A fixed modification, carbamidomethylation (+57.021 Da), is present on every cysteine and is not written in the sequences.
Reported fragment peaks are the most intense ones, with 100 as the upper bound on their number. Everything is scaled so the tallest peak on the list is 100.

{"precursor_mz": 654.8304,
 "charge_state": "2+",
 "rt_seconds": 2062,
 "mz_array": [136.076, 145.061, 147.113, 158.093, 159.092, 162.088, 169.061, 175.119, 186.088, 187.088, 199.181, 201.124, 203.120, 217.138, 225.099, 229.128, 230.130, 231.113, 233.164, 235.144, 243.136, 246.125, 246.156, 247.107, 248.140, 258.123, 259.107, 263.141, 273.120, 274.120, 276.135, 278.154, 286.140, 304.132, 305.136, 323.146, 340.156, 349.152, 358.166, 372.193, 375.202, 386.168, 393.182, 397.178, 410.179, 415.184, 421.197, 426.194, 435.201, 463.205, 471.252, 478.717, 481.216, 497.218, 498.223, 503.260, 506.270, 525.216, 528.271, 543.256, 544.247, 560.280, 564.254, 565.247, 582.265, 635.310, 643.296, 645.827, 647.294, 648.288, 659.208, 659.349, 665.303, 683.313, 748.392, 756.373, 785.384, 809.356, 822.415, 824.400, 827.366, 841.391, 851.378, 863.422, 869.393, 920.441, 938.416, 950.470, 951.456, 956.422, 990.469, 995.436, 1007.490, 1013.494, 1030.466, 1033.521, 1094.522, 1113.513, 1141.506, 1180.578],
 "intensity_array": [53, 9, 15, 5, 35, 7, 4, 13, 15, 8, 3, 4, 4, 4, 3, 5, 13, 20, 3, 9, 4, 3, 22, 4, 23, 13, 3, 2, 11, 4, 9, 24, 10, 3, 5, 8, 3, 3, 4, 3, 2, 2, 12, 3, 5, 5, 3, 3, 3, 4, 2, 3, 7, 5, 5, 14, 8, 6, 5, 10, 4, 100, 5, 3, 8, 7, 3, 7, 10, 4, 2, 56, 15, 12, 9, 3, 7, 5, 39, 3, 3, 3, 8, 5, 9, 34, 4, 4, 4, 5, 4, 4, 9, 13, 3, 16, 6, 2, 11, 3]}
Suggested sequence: QFIGDLEIDMK, confident, 99%
PTMs: none
Formula: C58H93N13O19S
Matched intensity: 25%
Neutral mass: 1307.646 Da
Order not fixed by the main ion series: Q1-F2
Fragment matches:
| m/z | ion |
|---|---|
| 147.113 | y1 |
| 278.154 | y2 |
| 393.182 | y3 |
| 506.270 | y4 |
| 635.310 | y5 |
| 748.392 | y6 |
| 863.422 | y7 |
| 920.441 | y8 |
| 1033.521 | y9 |
| 276.135 | b2 |
| 258.123 | b2-H2O |
| 259.107 | b2-NH3 |
| 372.193 | b3-NH3 |
| 543.256 | b5-H2O |
| 544.247 | b5-NH3 |
| 785.384 | b7-H2O |
| 1013.494 | b9-H2O |
| 248.140 | a2 |
| 645.827 | prec-H2O++ |
| 286.140 | int IGD |
| 415.184 | int GDLE |
Another precursor seems to contribute: NAHSATTWSGQYVGGAEAR, charge 3, m/z 654.97; its peaks: y1 175.119, b2 186.088, y2 246.156, b3 323.146, y3 375.202, b4 410.179, b5 481.216, y5 503.260, y6 560.280, b6 582.265, y7 659.349, b7 683.313, y8 822.415, b8 869.393, y9 950.470, b9 956.422, y10 1007.490, y11 1094.522, b11 1141.506

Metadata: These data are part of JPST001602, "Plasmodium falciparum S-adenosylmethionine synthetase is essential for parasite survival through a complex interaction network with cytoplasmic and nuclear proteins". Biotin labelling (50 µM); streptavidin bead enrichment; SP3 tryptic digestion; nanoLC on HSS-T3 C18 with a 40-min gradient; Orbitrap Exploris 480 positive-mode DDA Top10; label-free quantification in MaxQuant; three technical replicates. Protease: trypsin. The data were collected using HCD fragmentation.